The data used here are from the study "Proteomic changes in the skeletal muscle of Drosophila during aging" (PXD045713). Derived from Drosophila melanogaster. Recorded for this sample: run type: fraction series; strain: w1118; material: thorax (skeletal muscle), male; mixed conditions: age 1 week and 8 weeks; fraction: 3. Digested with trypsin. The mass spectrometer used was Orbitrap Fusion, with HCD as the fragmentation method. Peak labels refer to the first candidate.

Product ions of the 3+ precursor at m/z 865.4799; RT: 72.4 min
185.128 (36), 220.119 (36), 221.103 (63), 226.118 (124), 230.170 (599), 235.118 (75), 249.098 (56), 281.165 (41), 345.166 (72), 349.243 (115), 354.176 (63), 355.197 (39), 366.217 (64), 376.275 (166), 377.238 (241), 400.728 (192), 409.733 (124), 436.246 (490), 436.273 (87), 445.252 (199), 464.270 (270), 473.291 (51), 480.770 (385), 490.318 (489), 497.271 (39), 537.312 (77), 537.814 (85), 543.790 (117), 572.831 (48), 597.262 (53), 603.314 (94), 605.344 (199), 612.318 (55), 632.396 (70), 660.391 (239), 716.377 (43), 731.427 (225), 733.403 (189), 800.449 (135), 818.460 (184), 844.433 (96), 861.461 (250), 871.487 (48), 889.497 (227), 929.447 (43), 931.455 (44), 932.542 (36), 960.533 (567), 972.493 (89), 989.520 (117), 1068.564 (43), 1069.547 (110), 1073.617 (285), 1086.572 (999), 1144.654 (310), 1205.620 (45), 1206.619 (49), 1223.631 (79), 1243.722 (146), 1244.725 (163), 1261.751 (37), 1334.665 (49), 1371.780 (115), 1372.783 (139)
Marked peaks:
376.275 → y1 +K[TMT6plex]
490.318 → y2 +N
605.344 → y3 +D
733.403 → y4 +Q
861.461 → y5 +Q
989.520 → y6 +Q
1086.572 → y7 +P
543.790 → y7^2+
1223.631 → y8 +H
612.318 → y8^2+
377.238 → b1 +[TMT6plex]-F
464.270 → b2 +S
660.391 → b4 +PV
731.427 → b5 +A
818.460 → b6 +S
889.497 → b7 +A
960.533 → b8 +A
1073.617 → b9 +L
1144.654 → b10 +A
1243.722 → b11 +V
1371.780 → b12 +Q
473.291 → y2-NH3
716.377 → y4-NH3
844.433 → y5-NH3
972.493 → y6-NH3
1068.564 → y7-H2O
1069.547 → y7-NH3
1205.620 → y8-H2O
603.314 → y8-H2O^2+
1334.665 → y9-NH3
800.449 → b6-H2O
871.487 → b7-H2O
349.243 → a1
436.273 → a2
632.396 → a4
932.542 → a8
185.128 → AL internal
226.118 → PQ internal
235.118 → HP internal
354.176 → PQQ internal
355.197 → SPVA internal
497.271 → PVASAA internal
597.262 → PQQQD internal
230.170 → whole tag
1206.619 → y8-H2O M+1
1244.725 → b11 M+1
1372.783 → b12 M+1
First choice: [TMT6plex]-FSPVASAALAVQHPQQQDNK[TMT6plex] 90%
Modified residues: a TMT 6/10/11-plex tag on the N-terminus and a TMT 6/10/11-plex tag on K20
Calculated monoisotopic mass: 2593.4018 Da
Mass error: +6.2 ppm
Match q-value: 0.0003
From protein: Microtubule-associated protein futsch (futsch, Q9W596)
Position in protein: 613-632
Taxon: Drosophila melanogaster
Neutral mass: 2593.418 Da
Stretches of unproven order: P3-V4